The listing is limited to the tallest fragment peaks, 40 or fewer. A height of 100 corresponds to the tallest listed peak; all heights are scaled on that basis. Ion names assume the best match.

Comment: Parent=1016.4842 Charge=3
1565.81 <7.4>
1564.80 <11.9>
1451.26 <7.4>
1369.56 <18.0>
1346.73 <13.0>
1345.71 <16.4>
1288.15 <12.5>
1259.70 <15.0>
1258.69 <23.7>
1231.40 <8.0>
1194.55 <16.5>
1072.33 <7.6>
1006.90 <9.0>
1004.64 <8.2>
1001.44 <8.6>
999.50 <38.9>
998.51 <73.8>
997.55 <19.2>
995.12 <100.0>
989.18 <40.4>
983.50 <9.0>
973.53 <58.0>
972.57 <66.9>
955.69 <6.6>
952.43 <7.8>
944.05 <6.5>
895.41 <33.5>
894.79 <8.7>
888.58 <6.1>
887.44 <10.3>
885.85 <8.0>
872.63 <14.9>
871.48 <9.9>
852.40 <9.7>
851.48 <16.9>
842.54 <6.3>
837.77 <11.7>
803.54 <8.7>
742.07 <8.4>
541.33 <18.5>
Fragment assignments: 1258.69: b13-NH3; 1369.56: b27++; 851.48: b17++ or y15++; 1288.15: b26++; 1564.80: b16; 894.79: b18++; 1001.44: b20++; 885.85: b18-H2O++; 1451.26: b28++; 1565.81: b16 isotope
Top candidate: SMNQSLGADRSAGAAFHSPDVM[Oxidation]GTGIYYK
Match confidence: 80%
Not ruled out: SMNQSLGADRSAGAAFHSPNVM[Oxidation]GTGIYYK via the M+1 peak, 5%
The evidence is split between these peptides.

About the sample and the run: Sampled organism(s): Acidithiobacillus caldus. Conditions of this sample: strain: DSM 8584; genome: GCF_000175575.2; setting: axenic continuous culture, 38 °C; medium: Mackintosh basal salt medium with 5 mM potassium tetrathionate, pH 2.0. The proteins had been digested by trypsin. Instrument: LTQ Orbitrap Elite; fragmentation: CID. MS2 resolution: low (0.5 m/z tolerance).